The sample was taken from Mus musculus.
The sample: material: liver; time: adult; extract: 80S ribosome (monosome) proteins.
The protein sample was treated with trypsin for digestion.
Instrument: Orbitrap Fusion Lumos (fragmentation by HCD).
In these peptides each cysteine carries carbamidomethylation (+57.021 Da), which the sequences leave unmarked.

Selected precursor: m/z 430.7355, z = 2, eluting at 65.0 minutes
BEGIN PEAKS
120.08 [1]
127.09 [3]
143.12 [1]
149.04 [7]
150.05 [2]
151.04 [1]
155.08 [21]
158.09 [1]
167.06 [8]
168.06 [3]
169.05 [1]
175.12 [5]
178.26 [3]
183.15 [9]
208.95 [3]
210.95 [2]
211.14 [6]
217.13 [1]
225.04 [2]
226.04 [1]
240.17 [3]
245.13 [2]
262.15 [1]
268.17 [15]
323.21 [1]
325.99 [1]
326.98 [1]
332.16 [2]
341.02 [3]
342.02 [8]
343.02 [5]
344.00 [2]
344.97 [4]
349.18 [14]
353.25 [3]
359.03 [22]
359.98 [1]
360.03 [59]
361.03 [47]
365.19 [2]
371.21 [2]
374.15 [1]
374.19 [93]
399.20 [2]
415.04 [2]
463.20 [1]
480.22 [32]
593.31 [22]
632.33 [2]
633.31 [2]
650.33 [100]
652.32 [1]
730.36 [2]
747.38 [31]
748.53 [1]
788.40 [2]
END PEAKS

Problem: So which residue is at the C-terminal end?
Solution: It is arginine (R).

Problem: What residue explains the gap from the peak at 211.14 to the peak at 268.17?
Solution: Gap: 57.03 | Match: glycine (G) | Residue mass: 57.02

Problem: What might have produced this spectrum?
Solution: LPGLMSSR, probability 99%

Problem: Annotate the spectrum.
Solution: 650.33: y6; 374.19: y7++; 480.22: y4; 747.38: y7; 593.31: y5; 155.08: int. PG; 268.17: b3; 349.18: y3; 183.15: a2; 211.14: b2; 175.12: y1; 127.09: int. PG-CO; 240.17: a3; 399.20: int. PGLM; 365.19: y7-H2O++; 730.36: y7-NH3; 332.16: y3-NH3; 245.13: y2-NH3; 463.20: y4-NH3; 158.09: y1-NH3; 262.15: y2

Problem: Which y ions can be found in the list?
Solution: y1, y2, y3, y4, y5, y6 and y7.

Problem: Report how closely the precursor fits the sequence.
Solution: Theory gives m/z 430.7366; the error is then -2.5 ppm.

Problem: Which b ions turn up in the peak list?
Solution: b2 and b3.

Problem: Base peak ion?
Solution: It is y6 at m/z 650.33: the last 6 residues (GLMSSR), charge 1+.